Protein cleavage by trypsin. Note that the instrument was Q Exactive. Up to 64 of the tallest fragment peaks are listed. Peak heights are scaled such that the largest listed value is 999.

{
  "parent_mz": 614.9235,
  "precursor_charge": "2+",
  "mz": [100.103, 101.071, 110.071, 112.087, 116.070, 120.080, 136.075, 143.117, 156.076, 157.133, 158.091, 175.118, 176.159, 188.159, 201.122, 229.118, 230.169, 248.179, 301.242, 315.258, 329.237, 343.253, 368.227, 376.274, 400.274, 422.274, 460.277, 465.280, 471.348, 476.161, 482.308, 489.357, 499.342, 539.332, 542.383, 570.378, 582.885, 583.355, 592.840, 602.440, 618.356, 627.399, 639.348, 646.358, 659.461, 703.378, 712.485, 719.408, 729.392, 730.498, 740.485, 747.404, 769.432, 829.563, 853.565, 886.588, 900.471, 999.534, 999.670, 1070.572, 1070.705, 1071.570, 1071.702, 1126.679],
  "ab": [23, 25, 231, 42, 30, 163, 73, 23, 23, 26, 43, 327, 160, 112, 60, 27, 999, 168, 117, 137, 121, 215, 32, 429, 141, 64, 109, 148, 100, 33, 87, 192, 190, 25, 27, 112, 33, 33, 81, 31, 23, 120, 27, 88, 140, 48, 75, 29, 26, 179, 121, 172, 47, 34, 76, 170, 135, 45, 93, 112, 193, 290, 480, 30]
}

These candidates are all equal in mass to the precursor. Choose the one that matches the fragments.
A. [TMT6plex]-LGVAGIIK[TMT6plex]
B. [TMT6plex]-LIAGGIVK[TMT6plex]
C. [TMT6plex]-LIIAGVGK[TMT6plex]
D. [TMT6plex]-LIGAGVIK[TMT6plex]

Option A, [TMT6plex]-LGVAGIIK[TMT6plex]. Matching b and y ions: 14 for A, 4 for B, 4 for C and 6 for D.

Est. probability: 0.98
Fragment annotation: 376.274 -> y1 +K[TMT6plex] | 489.357 -> y2 +I | 602.440 -> y3 +I | 659.461 -> y4 +G | 730.498 -> y5 +A | 829.563 -> y6 +V | 886.588 -> y7 +G | 343.253 -> b1 +[TMT6plex]-L | 400.274 -> b2 +G | 499.342 -> b3 +V | 570.378 -> b4 +A | 627.399 -> b5 +G | 740.485 -> b6 +I | 853.565 -> b7 +I | 315.258 -> a1 | 471.348 -> a3 | 542.383 -> a4 | 712.485 -> a6 | 230.169 -> whole tag